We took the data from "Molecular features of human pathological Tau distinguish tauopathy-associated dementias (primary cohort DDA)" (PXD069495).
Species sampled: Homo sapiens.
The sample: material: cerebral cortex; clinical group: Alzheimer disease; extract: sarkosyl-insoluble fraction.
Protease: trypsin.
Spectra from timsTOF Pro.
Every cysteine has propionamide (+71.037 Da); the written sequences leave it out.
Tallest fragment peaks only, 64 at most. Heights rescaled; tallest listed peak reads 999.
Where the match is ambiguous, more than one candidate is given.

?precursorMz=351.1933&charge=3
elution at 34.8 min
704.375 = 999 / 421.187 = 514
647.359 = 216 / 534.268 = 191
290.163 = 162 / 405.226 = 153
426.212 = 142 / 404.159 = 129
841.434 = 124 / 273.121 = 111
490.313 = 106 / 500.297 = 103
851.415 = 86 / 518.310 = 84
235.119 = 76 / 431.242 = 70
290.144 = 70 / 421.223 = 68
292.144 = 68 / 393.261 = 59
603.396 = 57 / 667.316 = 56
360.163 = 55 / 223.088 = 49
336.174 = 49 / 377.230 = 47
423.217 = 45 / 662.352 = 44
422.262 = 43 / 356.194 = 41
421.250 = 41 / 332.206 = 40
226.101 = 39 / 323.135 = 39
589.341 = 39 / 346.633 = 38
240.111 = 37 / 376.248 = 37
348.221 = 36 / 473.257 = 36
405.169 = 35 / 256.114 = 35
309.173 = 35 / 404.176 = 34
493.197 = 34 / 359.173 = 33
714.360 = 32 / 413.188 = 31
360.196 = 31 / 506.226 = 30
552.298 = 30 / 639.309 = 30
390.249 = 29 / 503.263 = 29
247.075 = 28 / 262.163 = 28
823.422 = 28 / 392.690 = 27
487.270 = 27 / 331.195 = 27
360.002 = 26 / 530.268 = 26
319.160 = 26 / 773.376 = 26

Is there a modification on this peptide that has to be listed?
No reportable modification.

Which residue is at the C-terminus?
Arginine, written R.

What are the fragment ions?
290.144 y2 +DR, 421.187 y3 +M, 534.268 y4 +I, 647.359 y5 +L, 704.375 y6 +G, 841.434 y7 +H, 421.223 y7 2+, 405.226 b4, 518.310 b5 +L, 273.121 y2-NH3, 404.159 y3-NH3, 823.422 y7-H2O, 500.297 b5-H2O, 377.230 a4, 490.313 a5, 235.119 int. PH, 247.075 int. MD

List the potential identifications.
{"IPHGLIMDR": "confident, 99%"}

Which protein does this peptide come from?
Hypoxanthine-guanine phosphoribosyltransferase (HPRT1, P00492), residues 37 to 45.

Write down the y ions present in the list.
y2, y3, y4, y5, y6 and y7.

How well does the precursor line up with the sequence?
Error in ppm: -6.0 (calculated m/z 351.1954).